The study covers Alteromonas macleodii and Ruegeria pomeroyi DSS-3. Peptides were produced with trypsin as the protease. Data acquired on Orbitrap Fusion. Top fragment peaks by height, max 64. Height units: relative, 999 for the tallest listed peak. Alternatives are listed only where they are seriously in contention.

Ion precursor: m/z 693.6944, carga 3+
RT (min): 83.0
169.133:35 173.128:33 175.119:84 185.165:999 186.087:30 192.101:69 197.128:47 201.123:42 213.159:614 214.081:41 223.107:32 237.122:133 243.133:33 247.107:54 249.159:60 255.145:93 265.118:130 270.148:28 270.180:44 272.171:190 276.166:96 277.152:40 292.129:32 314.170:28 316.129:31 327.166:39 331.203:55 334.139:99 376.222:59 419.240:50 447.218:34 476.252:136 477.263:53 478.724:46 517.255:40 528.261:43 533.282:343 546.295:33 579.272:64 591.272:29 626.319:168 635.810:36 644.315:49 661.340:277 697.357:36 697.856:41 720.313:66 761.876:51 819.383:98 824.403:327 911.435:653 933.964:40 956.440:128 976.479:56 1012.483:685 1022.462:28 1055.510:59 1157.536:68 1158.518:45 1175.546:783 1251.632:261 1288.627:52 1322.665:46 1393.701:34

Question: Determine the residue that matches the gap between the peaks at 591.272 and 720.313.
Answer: Spacing 129.041 -> glutamate (E), residue mass 129.043.

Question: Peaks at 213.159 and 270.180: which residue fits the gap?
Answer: Gap: 57.021 | Match: glycine (G) | Residue mass: 57.021

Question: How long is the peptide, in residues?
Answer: Its length is 20 residues.

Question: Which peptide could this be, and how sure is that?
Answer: VIGSSLEAAPVVHVEDAETR [99%]

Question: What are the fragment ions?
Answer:
- 175.119: y1 +R
- 276.166: y2 +T
- 591.272: y5 +DAE
- 720.313: y6 +E
- 819.383: y7 +V
- 956.440: y8 +H
- 478.724: y8++
- 1055.510: y9 +V
- 528.261: y9++
- 1251.632: y11 +PV
- 626.319: y11++
- 1322.665: y12 +A
- 1393.701: y13 +A
- 697.357: y13++
- 761.876: y14++ +E
- 933.964: y18++
- 213.159: b2 +VI
- 270.180: b3 +G
- 185.165: a2
- 314.170: internal LEA
- 697.856: y13++ M+1
Likely interfering peptide: VLYTSYQGGFPR, 2+, precursor 694.35. Ions: y2 272.171, b3 376.222, y3 419.240, y5 533.282, y6 661.340, y7 824.403, y8 911.435, y9 1012.483, y10 1175.546, y11 1288.627